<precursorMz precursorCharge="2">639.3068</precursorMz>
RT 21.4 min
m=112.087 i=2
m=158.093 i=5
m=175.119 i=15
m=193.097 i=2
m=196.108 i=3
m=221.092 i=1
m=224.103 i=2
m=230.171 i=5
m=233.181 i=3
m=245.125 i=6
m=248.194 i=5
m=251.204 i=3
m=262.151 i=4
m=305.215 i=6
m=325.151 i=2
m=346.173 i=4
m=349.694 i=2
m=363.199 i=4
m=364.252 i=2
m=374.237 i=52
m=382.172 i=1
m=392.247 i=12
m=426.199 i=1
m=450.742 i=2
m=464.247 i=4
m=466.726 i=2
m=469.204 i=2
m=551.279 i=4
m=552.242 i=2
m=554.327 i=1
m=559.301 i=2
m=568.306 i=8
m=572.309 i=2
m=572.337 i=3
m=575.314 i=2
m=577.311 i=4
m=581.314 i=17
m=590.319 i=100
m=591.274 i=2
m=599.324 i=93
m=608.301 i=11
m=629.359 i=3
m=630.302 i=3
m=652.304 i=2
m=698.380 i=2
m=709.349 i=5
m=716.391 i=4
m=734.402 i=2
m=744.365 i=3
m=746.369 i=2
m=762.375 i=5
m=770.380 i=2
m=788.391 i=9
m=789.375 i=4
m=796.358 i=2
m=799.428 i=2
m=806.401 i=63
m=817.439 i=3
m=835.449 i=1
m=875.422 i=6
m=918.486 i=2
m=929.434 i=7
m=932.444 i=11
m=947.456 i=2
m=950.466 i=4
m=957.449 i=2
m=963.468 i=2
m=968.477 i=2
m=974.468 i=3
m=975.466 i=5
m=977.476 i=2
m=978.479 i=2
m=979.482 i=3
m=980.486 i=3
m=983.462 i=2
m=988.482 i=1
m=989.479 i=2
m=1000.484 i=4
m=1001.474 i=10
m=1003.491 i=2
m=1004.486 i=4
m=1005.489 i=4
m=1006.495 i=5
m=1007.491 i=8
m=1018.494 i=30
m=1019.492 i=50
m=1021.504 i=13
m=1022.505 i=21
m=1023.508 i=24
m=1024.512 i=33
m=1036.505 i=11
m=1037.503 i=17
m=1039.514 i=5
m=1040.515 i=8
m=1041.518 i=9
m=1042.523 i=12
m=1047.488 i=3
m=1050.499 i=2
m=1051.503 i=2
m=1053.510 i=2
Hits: {"[TMTpro]-S[Phospho]PTGSTTSR": 0.99}
Molecular formula: C42[13C]7H86N13[15N]2O22P; Mass error: +0.4 ppm; Explained intensity: 31%; Backbone bonds with an ion: 8 of 8; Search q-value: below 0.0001; From protein: CLIP-associating protein 1 (CLASP1, Q7Z460); Position in protein: 572-580; Measured neutral mass: 1276.599 Da; Order taken from the database: none
Fragment ions:
112.087 immonium R-NH3
158.093 y(1)-NH3
175.119 y(1)
245.125 y(2)-NH3
262.151 y(2)
305.215 intact tag
346.173 y(3)-NH3
363.199 y(3)
464.247 y(4)
551.279 y(5)
572.337 b(3)-H3PO4
590.319 precursor-H3PO4^2
591.274 y(6)-NH3
608.301 y(6)
629.359 b(4)-H3PO4
630.302 precursor-H2O^2
652.304 b(3)-H2O
709.349 y(7)
716.391 b(5)-H3PO4
788.391 y(8)-H2O
789.375 y(8)-NH3
796.358 b(5)-H2O
806.401 y(8)
817.439 b(6)-H3PO4
918.486 b(7)-H3PO4

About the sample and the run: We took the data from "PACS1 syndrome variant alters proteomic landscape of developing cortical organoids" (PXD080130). organism=Homo sapiens. Conditions of this sample: material: cortical organoids. Protein digestion was performed with trypsin. Instrument: Orbitrap Fusion Lumos (fragmentation by HCD).